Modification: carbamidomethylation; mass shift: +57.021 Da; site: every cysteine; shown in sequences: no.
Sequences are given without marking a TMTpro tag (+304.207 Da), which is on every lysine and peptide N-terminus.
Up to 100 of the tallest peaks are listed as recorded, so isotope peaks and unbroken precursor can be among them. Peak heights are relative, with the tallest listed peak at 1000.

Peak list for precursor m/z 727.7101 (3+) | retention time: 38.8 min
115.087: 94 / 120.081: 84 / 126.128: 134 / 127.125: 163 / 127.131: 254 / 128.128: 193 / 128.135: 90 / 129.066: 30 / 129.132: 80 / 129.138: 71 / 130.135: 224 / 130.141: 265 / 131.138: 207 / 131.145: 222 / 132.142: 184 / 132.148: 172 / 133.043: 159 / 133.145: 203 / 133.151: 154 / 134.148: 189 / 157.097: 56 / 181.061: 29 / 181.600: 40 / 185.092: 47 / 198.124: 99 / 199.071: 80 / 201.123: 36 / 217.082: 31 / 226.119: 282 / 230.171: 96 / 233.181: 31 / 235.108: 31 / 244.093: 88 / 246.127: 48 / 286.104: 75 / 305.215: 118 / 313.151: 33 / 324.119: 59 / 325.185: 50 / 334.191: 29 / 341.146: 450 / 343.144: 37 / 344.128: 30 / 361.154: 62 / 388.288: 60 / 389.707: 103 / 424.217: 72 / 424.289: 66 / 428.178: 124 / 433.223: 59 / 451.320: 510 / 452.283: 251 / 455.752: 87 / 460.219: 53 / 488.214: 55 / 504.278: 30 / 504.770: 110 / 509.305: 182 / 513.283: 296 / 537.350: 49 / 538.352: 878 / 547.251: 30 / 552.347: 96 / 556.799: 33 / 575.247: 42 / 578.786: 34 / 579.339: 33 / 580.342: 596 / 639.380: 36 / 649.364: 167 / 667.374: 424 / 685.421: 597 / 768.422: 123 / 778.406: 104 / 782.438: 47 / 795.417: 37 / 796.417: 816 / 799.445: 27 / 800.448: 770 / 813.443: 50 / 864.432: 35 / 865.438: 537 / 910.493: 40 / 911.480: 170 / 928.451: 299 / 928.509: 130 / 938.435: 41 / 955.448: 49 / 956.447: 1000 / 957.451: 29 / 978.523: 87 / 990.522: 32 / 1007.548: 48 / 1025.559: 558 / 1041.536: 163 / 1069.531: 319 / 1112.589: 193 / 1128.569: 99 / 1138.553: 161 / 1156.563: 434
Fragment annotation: 451.320: y1 | 538.352: y2 | 685.421: y3 | 800.448: y4 | 928.509: y5 | 1025.559: y6 | 513.283: y6^2 | 1112.589: y7 | 556.799: y7^2 | 452.283: b1 | 509.305: b2 | 580.342: b3 | 667.374: b4 | 796.417: b5 | 956.447: b6 | 1069.531: b7 | 1156.563: b8 | 782.438: y4-18 | 910.493: y5-18 | 911.480: y5-17 | 455.752: y5-18^2 | 1007.548: y6-18 | 504.278: y6-18^2 | 504.770: y6-17^2 | 649.364: b4-18 | 778.406: b5-18 | 938.435: b6-18 | 1138.553: b8-18 | 424.289: a1 | 552.347: a3 | 639.380: a4 | 768.422: a5 | 928.451: a6 | 1041.536: a7 | 1128.569: a8 | 129.066: GA internal | 157.097: SP-28 internal | 185.092: SP internal | 198.124: PQ-28 internal | 199.071: SE-18 internal | 201.123: IS internal | 217.082: SE internal | 226.119: PQ internal | 235.108: FS internal | 244.093: QD internal | 313.151: SPQ internal | 341.146: PQD internal | 343.144: CIS-18 internal | 361.154: CIS internal | 428.178: SPQD internal | 488.214: PQDF internal | 575.247: PQDFS internal | 120.081: immonium F | 133.043: immonium C(cam) | 305.215: tag ion | 126.128: tag reporter | 127.125: tag reporter | 127.131: tag reporter | 128.128: tag reporter | 128.135: tag reporter | 129.132: tag reporter | 129.138: tag reporter | 130.135: tag reporter | 130.141: tag reporter | 131.138: tag reporter | 131.145: tag reporter | 132.142: tag reporter | 132.148: tag reporter | 133.145: tag reporter | 133.151: tag reporter | 134.148: tag reporter | 957.451: b6+i
ID: FGASECISPQDFSK
Confidence: 0.99
Other candidates: nothing close
PTMs: only the fixed ones; Mass error: +0.7 ppm; Explained intensity: 88%; Cleavages seen: 13 of 13; From protein: Alcohol dehydrogenase class-3 (Adh5, P28474); Cleavage: one end was not made by the enzyme; Stretches of unproven order: none

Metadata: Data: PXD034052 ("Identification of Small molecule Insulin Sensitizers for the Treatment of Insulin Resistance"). Sample: Mus musculus. Reduction, alkylation, SP3 cleanup, trypsin/Lys-C digestion, TMTpro-16plex labelling, pooling, basic pH reverse-phase fractionation (24 fractions, 12 analysed), stage-tip desalting, LC-MS/MS on Orbitrap Eclipse. Sample conditions: multiplex: pooled TMTpro-16plex channels of mixed experimental conditions. Protease: trypsin. Measured on Orbitrap Eclipse (HCD).